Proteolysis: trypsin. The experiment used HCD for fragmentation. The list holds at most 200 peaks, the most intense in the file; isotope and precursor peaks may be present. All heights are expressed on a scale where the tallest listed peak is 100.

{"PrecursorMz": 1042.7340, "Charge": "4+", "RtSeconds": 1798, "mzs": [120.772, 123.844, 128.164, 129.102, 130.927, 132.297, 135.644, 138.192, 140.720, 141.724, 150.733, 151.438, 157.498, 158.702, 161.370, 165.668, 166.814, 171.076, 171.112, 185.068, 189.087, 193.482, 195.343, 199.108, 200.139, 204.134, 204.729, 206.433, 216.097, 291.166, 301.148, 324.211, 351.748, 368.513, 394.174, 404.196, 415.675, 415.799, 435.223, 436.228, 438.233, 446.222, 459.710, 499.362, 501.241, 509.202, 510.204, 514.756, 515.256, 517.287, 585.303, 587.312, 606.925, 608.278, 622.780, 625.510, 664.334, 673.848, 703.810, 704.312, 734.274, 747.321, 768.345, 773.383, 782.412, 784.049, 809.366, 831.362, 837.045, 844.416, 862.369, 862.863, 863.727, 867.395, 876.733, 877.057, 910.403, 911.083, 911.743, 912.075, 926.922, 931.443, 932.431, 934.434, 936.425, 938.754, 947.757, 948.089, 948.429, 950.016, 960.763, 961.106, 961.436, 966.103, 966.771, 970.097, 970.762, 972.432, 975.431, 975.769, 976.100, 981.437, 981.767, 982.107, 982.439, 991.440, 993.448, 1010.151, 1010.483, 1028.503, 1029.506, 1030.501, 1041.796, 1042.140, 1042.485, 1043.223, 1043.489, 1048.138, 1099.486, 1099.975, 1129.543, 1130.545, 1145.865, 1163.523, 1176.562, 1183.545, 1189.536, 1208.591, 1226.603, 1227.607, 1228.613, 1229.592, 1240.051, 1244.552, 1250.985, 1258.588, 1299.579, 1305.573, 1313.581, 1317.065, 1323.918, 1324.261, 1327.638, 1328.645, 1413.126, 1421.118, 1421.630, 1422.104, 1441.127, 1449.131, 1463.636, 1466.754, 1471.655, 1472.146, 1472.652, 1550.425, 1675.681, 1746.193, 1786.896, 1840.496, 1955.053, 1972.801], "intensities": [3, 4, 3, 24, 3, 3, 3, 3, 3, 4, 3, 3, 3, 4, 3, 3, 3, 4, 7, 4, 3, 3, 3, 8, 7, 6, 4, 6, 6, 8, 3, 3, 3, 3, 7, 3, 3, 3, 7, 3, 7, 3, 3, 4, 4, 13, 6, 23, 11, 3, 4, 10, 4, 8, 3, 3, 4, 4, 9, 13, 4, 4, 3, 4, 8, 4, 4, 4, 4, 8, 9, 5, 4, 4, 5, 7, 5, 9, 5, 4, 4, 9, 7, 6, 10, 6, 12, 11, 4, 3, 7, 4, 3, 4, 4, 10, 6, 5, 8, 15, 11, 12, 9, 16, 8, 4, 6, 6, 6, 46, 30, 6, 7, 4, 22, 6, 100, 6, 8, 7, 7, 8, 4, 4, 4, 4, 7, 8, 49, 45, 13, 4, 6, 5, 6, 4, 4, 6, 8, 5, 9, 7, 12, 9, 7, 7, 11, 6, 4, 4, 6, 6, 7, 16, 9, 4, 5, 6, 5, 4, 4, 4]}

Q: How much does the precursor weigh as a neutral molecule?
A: The value is 4166.907 Da, the product of (m/z − 1.00728) and 4.

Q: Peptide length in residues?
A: Number of residues: 39.

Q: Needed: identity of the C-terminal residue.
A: It is lysine (K).

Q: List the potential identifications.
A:
- AKDSGKSEESSHYSTEKESEKTAESQTPTPSATSFFSGK	very strong, 99%

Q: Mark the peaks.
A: y(2) 204.134; y(3) 291.166; y(4) 438.233; y(5) 585.303; y(7) 773.383; y(8) 844.416; y(9) 931.443; y(10) 1028.503; y(10)(2+) 514.756; y(11) 1129.543; y(12) 1226.603; y(13) 1327.638; y(13)(2+) 664.334; b(2) 200.139; b(6) 587.312; b(9) 932.431; b(13)(2+) 703.810; b(14)(2+) 747.321; b(16)(2+) 862.369; b(22)(3+) 809.366; b(24)(2+) 1313.581; b(26)(2+) 1421.118; b(26)(3+) 947.757; b(27)(2+) 1471.655; b(27)(3+) 981.437; y(1)-H2O 129.102; y(12)-H2O 1208.591; b(23)-H2O(2+) 1240.051; internal ST-H2O 171.076; internal TP-CO 171.112; internal ST 189.087; internal TP 199.108; internal SQ 216.097; internal STEK 446.222; y(10)(2+)+i 515.256; b(13)(2+)+i 704.312; b(26)(3+)+i 948.089; b(26)(3+)+2i 948.429; b(27)(3+)+i 981.767; b(27)(3+)+2i 982.107; b(27)(3+)+3i 982.439; y(10)+i 1029.506; y(10)+2i 1030.501; y(11)+i 1130.545; y(12)+i 1227.607; y(12)+2i 1228.613; y(13)+i 1328.645; b(26)(2+)+i 1421.630; b(27)(2+)+i 1472.146; b(27)(2+)+2i 1472.652

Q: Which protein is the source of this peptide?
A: Double-stranded RNA-specific adenosine deaminase (ADAR, P55265), residues 575 to 613.

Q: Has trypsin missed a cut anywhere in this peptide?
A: Yes: after K2, K6, K17 and K21 (4 in all).

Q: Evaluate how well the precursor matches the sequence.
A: +0.7 ppm, based on a calculated m/z of 1042.7333.

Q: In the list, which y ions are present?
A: y2, y3, y4, y5, y7, y8, y9, y10, y11, y12 and y13.